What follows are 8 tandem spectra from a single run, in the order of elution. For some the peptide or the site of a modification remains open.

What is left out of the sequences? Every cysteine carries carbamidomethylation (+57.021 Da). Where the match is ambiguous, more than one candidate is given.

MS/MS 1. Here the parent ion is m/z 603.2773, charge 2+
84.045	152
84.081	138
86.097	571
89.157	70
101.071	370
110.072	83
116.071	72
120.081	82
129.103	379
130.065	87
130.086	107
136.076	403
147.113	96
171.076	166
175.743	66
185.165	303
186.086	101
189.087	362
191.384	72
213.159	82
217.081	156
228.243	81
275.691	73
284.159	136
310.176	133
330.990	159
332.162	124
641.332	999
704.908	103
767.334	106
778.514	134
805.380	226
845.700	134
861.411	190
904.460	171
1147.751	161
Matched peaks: {"y1": 147.113, "y2": 310.176, "y5": 641.332, "y7": 861.411, "b2": 217.081, "y1-H2O": 129.103, "y1-NH3": 130.086, "a2": 189.087, "int(YPA)": 332.162, "immonium Q-NH3": 84.045, "immonium K-NH3": 84.081, "immonium Q": 101.071, "immonium Y": 136.076}
Putative peptide: TDQGYPAYYK
Estimated confidence: 90%

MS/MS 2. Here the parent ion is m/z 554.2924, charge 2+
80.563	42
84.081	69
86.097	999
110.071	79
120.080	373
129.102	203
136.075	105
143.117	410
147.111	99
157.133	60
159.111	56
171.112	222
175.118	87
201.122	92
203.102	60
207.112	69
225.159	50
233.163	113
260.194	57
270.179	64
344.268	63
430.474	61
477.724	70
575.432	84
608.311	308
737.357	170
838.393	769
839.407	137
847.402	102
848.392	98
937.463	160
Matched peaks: {"y1": 175.118, "y5": 608.311, "y6": 737.357, "y7": 838.393, "y8": 937.463, "b2": 171.112, "b3": 270.179, "a2": 143.117, "int(VT)": 201.122, "immonium L/I": 86.097, "immonium F": 120.080}
Putative peptide: GLVTESQFAR
Estimated confidence: 85%

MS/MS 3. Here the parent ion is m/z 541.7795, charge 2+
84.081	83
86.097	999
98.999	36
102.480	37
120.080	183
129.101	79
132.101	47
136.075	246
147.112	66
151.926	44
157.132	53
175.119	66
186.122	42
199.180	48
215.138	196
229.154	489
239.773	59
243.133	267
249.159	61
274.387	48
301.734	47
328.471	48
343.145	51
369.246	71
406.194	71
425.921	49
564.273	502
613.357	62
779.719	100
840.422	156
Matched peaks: {"y1": 175.119, "y4": 564.273, "y6": 840.422, "b2": 243.133, "b3": 406.194, "a2": 215.138, "immonium L/I": 86.097, "immonium Y": 136.075}
Putative peptide: IEYIPYER
Estimated confidence: 50%

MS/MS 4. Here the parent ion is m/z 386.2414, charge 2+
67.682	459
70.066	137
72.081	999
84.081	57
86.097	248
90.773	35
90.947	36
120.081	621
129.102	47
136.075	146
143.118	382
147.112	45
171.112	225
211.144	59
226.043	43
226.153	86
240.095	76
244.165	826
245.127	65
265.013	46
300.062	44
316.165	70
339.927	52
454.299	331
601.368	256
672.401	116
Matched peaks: {"y1": 147.112, "y2": 244.165, "y4": 454.299, "y5": 601.368, "y6": 672.401, "b2": 171.112, "y1-H2O": 129.102, "y2-H2O": 226.153, "a2": 143.118, "int(PL)": 211.144, "int(FP)": 245.127, "int(AFP)": 316.165, "immonium P": 70.066, "immonium V": 72.081, "immonium K-NH3": 84.081, "immonium L/I": 86.097, "immonium F": 120.081}
Putative peptide: VAFPLPK
Estimated confidence: 90%

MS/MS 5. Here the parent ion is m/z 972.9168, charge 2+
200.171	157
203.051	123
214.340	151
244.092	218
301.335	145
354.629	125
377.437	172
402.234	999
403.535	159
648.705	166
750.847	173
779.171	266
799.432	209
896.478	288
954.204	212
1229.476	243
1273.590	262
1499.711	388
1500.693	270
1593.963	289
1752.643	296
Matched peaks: {"y4": 402.234, "y11": 1273.590, "b2": 244.092}
Putative peptide: NESDPENFQDFGYPASK
Estimated confidence: 60%

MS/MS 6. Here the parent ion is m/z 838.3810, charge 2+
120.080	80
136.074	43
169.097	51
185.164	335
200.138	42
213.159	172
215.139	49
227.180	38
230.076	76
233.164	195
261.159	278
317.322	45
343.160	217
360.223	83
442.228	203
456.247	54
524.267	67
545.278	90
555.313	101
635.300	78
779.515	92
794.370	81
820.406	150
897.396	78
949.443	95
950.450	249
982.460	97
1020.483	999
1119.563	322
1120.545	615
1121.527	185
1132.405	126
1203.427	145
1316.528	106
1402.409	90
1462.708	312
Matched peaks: {"y9": 1132.405, "y11": 1316.528, "b2": 261.159, "b3": 360.223, "a2": 233.164, "immonium F": 120.080, "immonium Y": 136.074}
Putative peptide: FIVLADDCSEDTYK
Estimated confidence: 85%
Likely interfering peptide: VIDNLVAEQFQNQR (2+), giving b2 213.159, b4 442.228, y4 545.278, b5 555.313, y6 820.406, y7 949.443, y8 1020.483

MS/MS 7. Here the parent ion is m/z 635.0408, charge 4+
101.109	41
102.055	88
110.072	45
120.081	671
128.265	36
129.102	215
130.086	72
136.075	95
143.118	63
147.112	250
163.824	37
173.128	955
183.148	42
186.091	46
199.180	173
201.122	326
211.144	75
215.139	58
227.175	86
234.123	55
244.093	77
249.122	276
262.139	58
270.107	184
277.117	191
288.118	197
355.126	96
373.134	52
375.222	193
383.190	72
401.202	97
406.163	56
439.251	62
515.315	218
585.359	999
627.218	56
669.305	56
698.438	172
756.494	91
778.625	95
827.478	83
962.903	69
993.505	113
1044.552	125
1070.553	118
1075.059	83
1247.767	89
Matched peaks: no assignments
Putative peptide: no confident match

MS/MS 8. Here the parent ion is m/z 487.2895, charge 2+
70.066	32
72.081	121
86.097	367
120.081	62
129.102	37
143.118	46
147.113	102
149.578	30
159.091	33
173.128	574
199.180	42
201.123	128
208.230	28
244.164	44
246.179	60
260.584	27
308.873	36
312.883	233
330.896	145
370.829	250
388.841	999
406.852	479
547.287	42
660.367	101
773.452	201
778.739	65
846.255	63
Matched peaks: {"y1": 147.113, "y2": 246.179, "y4": 547.287, "y5": 660.367, "y6": 773.452, "b2": 201.123, "y1-H2O": 129.102, "a2": 173.128, "immonium V": 72.081, "immonium L/I": 86.097, "immonium W": 159.091}
Putative peptide: SIILWDVK
Estimated confidence: 45%
Alternatives: SILLWDVK [45%]

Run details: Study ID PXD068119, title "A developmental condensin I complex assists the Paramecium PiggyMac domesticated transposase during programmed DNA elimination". This one is from Paramecium tetraurelia. Digestion was done with trypsin. Acquired on timsTOF Pro 2.